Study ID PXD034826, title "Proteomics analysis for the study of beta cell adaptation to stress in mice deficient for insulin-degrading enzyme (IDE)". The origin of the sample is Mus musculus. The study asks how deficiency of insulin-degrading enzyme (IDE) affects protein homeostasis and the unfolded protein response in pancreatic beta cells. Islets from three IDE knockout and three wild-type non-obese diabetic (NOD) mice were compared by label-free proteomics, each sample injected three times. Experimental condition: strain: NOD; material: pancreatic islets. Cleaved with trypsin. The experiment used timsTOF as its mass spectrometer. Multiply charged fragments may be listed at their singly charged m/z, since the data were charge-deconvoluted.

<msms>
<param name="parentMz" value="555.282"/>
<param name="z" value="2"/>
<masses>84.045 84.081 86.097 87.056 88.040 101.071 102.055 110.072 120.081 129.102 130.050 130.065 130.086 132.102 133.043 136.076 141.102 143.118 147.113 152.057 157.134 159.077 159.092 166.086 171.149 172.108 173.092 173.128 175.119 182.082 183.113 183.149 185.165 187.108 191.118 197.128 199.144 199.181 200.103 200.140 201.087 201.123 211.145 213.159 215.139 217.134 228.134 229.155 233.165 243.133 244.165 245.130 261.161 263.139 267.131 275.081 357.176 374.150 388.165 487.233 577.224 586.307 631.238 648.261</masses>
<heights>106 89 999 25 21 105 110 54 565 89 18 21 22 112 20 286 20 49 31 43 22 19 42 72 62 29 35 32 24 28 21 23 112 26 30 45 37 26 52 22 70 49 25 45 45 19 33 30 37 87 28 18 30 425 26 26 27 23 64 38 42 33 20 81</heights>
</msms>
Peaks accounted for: no ion series assigned
Assignment: unknown
Observed mass: 1108.549 Da